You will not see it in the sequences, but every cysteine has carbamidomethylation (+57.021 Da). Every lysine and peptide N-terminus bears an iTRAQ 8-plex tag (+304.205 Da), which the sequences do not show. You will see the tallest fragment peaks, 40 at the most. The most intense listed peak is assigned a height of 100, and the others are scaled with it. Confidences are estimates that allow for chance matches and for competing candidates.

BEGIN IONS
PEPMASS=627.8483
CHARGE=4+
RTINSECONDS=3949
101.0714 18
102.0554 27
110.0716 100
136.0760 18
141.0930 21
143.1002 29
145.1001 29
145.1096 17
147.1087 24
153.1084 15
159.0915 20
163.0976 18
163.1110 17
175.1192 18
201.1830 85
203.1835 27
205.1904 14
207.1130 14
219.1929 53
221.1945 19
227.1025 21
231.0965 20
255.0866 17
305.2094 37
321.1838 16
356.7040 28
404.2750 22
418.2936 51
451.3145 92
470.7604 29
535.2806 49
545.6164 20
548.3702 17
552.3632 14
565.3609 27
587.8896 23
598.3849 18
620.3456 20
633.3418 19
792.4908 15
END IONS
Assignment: HAQAVEELTEQLEQFK - strong, 90%
Theoretical neutral mass: 2507.3481 Da
Precursor mass error: +6.4 ppm
Bond coverage: 6 of 15
Taxon: Homo sapiens
Observed mass: 2507.364 Da
Matched peaks: imm(H) (110.0716); y1+ (451.3145); b7++ (535.2806); intact tag (305.2094); b6++ (470.7604); b4++ (356.7040); imm(E) (102.0554); b9-H2O++ (633.3418); imm(Q) (101.0714); y2+ (598.3849); b3++ (321.1838)

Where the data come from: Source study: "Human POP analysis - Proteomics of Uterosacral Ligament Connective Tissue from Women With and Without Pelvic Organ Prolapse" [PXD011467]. Species: Homo sapiens. Sample conditions: material: uterosacral ligament connective tissue. The sample was digested using trypsin. Measurements were performed with Q Exactive as the instrument.